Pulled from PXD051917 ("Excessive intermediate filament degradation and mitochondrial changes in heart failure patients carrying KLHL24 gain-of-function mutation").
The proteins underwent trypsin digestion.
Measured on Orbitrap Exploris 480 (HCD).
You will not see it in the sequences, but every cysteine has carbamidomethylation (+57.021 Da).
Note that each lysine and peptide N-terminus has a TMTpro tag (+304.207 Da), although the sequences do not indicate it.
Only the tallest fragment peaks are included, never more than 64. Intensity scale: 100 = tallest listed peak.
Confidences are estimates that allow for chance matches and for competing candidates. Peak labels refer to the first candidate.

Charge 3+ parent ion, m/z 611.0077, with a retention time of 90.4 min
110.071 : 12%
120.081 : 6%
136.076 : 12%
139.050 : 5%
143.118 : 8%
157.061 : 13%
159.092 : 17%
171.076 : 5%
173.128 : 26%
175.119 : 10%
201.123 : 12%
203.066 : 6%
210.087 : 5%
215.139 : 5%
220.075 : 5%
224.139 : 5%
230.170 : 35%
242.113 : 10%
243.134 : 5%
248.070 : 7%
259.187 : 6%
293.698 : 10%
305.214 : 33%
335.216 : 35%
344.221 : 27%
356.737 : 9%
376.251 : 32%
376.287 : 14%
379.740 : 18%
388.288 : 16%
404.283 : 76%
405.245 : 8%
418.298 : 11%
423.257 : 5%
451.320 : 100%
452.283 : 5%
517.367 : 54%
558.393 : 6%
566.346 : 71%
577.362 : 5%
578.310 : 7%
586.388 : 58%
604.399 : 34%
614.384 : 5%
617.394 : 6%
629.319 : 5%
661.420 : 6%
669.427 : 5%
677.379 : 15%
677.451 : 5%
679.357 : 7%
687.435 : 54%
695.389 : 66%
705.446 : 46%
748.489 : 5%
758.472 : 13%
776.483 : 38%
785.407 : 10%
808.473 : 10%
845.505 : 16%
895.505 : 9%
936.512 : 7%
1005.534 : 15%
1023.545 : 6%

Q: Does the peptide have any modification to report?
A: None to report.

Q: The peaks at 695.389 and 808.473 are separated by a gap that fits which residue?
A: The peaks are 113.084 apart, matching leucine or isoleucine (L/I) with residue mass 113.084.

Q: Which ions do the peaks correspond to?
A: 451.32 y1 +K; 566.35 y2 +D; 695.39 y3 +E; 808.47 y4 +L; 895.51 y5 +S; 404.28 b1 +V; 517.37 b2 +I; 604.40 b3 +S; 705.45 b4 +T; 776.48 b5 +A; 936.51 b6 +C; 1023.55 b7 +S; 677.38 y3-H2O; 586.39 b3-H2O; 687.44 b4-H2O; 758.47 b5-H2O; 1005.53 b7-H2O; 376.29 a1; 677.45 a4; 748.49 a5; 173.13 int(IS-CO); 201.12 int(IS); 215.14 int(LE-CO); 220.08 int(CS-CO); 243.13 int(LE); 248.07 int(CS); 305.21 intact tag

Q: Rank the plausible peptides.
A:
- VISTACSLEDK | 0.99

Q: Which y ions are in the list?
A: y1, y2, y3, y4 and y5.

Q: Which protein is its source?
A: Quinone oxidoreductase-like protein 1 (CRYZL1, O95825), residues 172 to 182.

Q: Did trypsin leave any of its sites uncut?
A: There are none.